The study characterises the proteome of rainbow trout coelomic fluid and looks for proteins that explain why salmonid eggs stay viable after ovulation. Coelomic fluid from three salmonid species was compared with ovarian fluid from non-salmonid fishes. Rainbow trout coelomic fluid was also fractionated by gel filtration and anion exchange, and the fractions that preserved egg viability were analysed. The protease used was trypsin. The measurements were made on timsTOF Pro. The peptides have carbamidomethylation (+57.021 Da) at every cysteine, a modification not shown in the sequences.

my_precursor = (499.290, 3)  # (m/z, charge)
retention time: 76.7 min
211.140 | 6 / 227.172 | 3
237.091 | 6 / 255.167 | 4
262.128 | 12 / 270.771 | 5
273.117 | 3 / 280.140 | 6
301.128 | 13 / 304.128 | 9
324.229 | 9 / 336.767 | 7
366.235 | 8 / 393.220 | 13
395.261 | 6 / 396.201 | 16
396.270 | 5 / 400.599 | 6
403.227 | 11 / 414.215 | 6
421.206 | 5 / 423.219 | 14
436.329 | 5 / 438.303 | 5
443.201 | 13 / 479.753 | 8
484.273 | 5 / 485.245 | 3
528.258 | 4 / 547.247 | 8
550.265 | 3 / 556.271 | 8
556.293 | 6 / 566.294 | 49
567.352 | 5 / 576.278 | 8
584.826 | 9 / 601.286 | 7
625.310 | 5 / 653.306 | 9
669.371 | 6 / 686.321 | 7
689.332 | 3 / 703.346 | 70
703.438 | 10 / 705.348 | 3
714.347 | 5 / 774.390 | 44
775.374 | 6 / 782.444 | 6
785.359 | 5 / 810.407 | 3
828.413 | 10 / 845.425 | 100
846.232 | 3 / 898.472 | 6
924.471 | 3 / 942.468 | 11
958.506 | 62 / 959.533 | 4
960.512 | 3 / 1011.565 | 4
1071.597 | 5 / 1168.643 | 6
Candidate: ITLPLIAAHYLDR [0.99]
Modified residues: none
Formula: C70H114N18O18
Theoretical neutral mass: 1494.8558 Da
Backbone bonds with an ion: 8 of 12
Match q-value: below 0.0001
Measured neutral mass: 1494.848 Da
Residues whose order the peaks leave open: I1-L3, L11-R13
Peak assignments:
  403.227 y3
  566.294 y4
  703.346 y5
  774.390 y6
  845.425 y7
  423.219 y7++
  958.506 y8
  479.753 y8++
  1071.597 y9
  1168.643 y10
  584.826 y10++
  273.117 y2-NH3
  686.321 y5-NH3
  828.413 y7-NH3
  414.215 y7-H2O++
  280.140 internal-AAH
  301.128 internal-HY
  324.229 internal-LPL
  443.201 internal-AAHY